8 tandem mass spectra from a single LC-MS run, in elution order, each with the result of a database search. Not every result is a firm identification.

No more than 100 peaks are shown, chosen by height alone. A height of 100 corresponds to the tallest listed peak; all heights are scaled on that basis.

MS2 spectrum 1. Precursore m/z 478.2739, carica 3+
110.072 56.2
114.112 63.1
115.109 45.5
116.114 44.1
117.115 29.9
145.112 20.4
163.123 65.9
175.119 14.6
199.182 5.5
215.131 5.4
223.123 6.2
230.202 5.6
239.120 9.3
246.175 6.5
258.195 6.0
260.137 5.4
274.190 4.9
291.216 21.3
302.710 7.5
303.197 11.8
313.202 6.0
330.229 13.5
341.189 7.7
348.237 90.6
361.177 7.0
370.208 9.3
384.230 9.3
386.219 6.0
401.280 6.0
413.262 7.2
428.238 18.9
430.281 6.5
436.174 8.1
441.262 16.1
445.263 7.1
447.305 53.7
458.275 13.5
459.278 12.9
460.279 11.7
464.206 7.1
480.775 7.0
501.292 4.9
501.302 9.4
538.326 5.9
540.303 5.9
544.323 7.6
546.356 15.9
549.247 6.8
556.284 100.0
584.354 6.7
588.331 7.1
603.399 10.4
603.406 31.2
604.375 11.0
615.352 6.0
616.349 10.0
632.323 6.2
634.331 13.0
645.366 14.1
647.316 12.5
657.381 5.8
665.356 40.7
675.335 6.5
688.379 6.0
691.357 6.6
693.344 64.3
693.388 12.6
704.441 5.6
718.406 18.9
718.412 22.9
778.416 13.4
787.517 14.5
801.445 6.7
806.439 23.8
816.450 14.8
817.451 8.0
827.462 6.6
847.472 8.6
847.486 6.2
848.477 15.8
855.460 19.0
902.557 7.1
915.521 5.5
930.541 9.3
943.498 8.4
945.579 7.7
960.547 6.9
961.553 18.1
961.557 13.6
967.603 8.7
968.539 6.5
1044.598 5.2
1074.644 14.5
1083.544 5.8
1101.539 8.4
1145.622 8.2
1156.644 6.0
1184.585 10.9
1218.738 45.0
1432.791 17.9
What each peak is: nothing assigned
Call: no reliable match

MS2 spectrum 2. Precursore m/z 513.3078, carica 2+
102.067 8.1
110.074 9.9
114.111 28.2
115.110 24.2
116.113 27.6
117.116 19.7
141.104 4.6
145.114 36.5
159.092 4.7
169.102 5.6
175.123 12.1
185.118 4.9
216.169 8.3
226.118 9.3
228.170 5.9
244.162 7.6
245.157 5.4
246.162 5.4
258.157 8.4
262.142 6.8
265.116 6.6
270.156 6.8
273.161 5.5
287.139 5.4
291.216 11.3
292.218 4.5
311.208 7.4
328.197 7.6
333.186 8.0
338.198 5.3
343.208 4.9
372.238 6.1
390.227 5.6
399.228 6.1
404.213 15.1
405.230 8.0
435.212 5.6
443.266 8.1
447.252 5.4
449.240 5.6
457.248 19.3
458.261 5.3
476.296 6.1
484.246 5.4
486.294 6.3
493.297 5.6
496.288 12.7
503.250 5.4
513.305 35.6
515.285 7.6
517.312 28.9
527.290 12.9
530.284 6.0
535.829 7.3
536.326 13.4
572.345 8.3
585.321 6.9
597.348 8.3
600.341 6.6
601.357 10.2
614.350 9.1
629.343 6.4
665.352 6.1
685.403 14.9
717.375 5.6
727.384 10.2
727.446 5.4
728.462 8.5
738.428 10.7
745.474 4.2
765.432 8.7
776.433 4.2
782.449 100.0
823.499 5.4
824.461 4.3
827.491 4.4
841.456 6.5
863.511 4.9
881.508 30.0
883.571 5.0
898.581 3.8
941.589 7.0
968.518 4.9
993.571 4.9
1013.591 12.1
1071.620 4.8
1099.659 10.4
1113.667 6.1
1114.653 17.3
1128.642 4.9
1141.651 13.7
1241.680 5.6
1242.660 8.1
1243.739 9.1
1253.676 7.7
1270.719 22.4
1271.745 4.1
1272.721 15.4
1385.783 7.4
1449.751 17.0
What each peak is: y1 at 175.123, y6 at 614.350, y7 at 685.403, y7++ at 343.208, y8 at 782.449, b7 at 738.428, y3-NH3 at 328.197, y4-NH3 at 399.228, y5-NH3 at 496.288, y6-NH3 at 597.348, y8-NH3 at 765.432, tag reporter at 114.111, tag reporter at 115.110, tag reporter at 116.113, tag reporter at 117.116
Call: [iTRAQ4plex]-VPATPAGIR 60%

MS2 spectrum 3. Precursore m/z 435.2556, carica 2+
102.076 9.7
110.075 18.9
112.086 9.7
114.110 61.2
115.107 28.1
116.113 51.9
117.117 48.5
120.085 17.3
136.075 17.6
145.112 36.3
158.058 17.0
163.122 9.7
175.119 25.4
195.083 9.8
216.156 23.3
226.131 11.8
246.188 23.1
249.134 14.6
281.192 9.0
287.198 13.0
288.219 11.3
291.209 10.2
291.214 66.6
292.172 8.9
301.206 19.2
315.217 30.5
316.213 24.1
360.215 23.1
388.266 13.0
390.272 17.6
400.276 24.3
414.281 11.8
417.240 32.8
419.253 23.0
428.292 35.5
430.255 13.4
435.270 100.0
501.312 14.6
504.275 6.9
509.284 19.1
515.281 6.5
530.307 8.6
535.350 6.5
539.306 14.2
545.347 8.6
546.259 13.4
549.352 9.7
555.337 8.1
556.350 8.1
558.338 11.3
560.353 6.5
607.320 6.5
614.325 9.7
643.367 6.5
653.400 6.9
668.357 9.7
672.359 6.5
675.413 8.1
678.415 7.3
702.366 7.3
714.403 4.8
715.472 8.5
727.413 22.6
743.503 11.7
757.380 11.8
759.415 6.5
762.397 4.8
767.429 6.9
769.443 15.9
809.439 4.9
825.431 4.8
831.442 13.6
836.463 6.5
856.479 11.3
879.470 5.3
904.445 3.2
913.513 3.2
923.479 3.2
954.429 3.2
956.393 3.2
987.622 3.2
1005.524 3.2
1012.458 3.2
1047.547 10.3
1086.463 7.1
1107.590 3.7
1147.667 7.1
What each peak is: nothing assigned
Call: unknown

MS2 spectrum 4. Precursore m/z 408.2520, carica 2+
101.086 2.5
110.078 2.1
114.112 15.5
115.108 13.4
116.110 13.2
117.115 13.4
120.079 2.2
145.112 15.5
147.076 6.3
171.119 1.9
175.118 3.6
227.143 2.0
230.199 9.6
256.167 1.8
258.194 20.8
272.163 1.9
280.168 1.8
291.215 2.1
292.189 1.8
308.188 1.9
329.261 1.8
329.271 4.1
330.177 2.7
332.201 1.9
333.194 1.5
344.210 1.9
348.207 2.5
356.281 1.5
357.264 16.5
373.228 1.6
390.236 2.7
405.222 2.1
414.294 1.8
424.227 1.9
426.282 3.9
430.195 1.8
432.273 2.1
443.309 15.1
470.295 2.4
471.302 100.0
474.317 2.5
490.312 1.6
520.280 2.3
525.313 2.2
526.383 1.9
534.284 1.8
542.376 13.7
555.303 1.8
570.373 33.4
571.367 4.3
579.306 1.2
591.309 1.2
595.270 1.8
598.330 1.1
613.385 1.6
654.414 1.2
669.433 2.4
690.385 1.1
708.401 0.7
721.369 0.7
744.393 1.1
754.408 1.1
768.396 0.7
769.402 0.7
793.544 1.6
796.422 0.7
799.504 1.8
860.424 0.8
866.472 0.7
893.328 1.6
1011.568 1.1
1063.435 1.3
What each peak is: y2 at 147.076, b1 at 258.194, b2 at 357.264, b3 at 471.302, b4 at 570.373, b5 at 669.433, a1 at 230.199, a2 at 329.271, a3 at 443.309, a4 at 542.376, tag reporter at 114.112, tag reporter at 115.108, tag reporter at 116.110, tag reporter at 117.115
Call: [iTRAQ4plex]-LVNVVAG 30%

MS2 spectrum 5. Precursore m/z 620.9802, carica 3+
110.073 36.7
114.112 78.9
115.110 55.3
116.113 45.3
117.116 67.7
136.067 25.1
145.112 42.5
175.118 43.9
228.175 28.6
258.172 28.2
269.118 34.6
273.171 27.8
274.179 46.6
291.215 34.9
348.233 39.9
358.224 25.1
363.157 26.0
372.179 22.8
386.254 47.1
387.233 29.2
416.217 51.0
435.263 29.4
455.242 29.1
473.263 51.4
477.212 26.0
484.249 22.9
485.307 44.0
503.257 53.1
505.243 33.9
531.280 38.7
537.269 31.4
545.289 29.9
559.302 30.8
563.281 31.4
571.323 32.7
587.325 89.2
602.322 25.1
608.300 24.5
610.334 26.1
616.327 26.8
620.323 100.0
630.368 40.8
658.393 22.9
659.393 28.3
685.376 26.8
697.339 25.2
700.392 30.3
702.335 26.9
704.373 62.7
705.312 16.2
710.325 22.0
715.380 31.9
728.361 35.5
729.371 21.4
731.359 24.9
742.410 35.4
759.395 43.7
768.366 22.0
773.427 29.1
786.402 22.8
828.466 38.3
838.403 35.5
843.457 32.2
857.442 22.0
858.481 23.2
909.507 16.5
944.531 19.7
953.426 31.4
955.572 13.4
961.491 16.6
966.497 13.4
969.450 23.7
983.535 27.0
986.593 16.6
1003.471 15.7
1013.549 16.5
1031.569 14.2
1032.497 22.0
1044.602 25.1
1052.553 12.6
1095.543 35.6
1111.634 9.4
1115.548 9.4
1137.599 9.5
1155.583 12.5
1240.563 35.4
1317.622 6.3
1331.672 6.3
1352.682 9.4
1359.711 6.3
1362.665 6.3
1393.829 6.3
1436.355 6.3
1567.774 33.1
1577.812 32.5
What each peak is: y1 at 175.118, y4 at 503.257, y6 at 705.312, b1 at 273.171, b2 at 386.254, b4 at 587.325, b6 at 828.466, tag reporter at 114.112, tag reporter at 115.110, tag reporter at 116.113, tag reporter at 117.116
Call: [iTRAQ4plex]-QISNLQQSISDAEQR 60%

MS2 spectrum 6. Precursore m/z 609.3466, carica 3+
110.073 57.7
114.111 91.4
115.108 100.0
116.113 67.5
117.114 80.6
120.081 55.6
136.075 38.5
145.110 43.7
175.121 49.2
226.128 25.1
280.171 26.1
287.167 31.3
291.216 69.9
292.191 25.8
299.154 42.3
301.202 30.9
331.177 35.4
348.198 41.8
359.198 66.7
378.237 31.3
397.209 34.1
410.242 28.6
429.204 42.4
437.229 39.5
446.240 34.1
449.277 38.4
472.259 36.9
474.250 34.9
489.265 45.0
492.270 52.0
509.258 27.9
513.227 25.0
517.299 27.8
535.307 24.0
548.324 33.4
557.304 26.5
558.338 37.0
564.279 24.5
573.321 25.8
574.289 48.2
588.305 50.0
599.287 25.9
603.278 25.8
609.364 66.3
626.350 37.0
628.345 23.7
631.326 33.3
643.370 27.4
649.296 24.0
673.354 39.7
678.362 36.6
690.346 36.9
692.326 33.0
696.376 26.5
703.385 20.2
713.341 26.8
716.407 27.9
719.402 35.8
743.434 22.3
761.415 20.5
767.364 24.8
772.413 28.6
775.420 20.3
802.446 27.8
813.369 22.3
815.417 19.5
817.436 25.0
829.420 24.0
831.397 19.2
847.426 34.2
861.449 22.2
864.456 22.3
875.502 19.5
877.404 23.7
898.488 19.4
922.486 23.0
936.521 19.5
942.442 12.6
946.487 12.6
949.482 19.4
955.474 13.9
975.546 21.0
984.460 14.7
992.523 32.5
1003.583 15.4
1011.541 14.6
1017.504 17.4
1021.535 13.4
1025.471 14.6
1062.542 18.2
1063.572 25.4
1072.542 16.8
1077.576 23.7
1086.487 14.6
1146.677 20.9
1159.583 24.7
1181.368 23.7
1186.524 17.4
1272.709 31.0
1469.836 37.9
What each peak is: nothing assigned
Call: not identified

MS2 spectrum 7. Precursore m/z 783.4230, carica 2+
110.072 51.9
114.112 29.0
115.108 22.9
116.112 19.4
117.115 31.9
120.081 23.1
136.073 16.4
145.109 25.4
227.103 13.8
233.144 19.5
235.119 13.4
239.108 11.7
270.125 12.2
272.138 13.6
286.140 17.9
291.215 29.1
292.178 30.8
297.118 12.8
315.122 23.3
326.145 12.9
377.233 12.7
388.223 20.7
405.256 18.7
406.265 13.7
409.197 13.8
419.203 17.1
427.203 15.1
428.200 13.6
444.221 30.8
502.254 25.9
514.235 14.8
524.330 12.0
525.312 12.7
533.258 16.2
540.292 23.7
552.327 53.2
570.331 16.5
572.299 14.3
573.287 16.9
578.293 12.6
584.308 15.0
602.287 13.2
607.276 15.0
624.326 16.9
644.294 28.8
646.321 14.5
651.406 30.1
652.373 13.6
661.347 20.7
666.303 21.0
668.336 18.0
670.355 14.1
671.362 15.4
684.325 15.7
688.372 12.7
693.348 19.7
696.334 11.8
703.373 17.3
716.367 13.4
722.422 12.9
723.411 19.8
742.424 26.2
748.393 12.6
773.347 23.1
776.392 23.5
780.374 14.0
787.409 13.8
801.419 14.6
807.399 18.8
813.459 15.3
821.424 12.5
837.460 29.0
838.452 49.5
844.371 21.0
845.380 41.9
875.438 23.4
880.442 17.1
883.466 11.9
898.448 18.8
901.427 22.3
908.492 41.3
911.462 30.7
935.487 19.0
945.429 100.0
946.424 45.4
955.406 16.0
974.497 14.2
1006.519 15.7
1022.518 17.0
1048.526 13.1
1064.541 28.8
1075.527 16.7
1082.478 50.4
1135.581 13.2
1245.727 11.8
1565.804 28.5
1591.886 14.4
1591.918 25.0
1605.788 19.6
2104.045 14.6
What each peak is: nothing assigned
Call: unassigned

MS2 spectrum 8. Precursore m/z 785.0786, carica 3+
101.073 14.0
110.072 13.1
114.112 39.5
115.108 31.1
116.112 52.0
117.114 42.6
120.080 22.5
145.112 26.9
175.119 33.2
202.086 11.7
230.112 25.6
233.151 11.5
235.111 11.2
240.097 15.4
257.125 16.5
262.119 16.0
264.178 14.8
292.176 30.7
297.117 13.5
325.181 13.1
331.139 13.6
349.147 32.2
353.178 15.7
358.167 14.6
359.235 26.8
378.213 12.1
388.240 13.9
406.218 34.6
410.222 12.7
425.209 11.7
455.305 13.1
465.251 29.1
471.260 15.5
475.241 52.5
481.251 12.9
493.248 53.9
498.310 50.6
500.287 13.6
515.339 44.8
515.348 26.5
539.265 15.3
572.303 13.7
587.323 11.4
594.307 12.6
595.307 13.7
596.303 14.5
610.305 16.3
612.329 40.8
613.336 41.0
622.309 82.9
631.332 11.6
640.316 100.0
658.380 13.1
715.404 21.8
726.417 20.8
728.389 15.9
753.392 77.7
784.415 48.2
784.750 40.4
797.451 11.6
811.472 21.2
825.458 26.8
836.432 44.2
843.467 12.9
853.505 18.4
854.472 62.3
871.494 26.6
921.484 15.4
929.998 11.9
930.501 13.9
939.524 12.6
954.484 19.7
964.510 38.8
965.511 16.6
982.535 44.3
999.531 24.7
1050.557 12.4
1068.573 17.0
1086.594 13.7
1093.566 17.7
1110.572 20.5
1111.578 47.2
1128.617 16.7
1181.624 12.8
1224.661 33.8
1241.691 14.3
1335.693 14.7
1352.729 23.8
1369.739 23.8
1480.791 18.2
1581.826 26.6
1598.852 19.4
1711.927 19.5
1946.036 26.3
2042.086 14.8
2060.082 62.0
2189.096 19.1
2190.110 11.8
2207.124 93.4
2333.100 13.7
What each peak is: nothing assigned
Call: none found

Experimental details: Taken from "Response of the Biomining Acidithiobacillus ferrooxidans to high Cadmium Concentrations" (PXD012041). Organism: Acidithiobacillus ferrooxidans ATCC 53993. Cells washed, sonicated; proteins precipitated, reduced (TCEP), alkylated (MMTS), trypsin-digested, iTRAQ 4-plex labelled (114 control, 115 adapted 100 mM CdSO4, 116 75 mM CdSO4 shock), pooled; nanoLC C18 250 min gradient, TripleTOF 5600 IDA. Experimental condition: strain: ATCC 53993; material: cells; itraq mix: control (114), adapted to 100 mM CdSO4 (115), 60 min shock in 75 mM CdSO4 (116). Proteins were cut into peptides with trypsin. Acquisition was done on TripleTOF 5600.